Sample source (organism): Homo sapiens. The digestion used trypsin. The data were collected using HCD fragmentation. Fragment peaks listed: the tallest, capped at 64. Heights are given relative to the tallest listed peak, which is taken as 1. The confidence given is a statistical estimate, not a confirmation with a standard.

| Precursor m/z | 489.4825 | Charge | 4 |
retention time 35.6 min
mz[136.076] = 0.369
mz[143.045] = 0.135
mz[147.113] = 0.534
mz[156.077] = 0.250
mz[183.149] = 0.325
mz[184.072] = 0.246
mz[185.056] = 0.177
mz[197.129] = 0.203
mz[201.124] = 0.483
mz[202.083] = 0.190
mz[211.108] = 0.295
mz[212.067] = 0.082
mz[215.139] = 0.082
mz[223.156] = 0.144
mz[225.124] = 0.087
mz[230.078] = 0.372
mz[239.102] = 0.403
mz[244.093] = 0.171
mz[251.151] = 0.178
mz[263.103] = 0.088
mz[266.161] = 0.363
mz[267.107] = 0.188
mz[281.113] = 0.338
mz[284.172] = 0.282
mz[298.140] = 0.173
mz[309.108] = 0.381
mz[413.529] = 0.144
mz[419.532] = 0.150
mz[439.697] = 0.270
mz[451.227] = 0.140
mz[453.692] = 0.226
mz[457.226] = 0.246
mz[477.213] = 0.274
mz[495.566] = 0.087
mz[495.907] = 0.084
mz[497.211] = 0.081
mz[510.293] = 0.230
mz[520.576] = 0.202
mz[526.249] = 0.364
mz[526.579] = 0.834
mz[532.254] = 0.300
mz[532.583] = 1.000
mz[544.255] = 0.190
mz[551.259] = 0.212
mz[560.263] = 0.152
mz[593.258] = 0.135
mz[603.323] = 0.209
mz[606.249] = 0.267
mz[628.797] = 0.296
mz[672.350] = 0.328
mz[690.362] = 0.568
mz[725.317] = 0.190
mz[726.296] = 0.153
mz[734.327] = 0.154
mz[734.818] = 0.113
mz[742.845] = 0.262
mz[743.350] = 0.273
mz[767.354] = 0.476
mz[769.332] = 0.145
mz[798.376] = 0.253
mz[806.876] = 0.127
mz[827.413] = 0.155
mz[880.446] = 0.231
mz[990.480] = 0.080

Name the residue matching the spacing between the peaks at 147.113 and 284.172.
Observed difference: 137.059. Matching residue: histidine (H). Residue mass: 137.059.

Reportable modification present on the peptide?
None to report.

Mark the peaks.
690.36 [y6] | 147.11 [y1] | 230.08 [b2] | 136.08 [Y immonium] | 266.16 [y2-H2O] | 672.35 [y6-H2O] | 628.80 [y10^2+] | 284.17 [y2] | 743.35 [y12^2+ M+1] | 742.85 [y12^2+] | 798.38 [y13-NH3^2+] | 457.23 [y11^3+] | 551.26 [y9-H2O^2+] | 603.32 [y5] | 202.08 [a2] | 827.41 [y7] | 734.33 [y12-NH3^2+] | 560.26 [y9^2+] | 419.53 [y10^3+] | 806.88 [y13^2+] | 495.57 [y12^3+] | 212.07 [b2-H2O] | 990.48 [y8]

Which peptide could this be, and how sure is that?
NDIQDLHEYHSGYVHK (prob. 0.99)

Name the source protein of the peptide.
Probable helicase senataxin (SETX, Q7Z333), residues 1828 to 1843.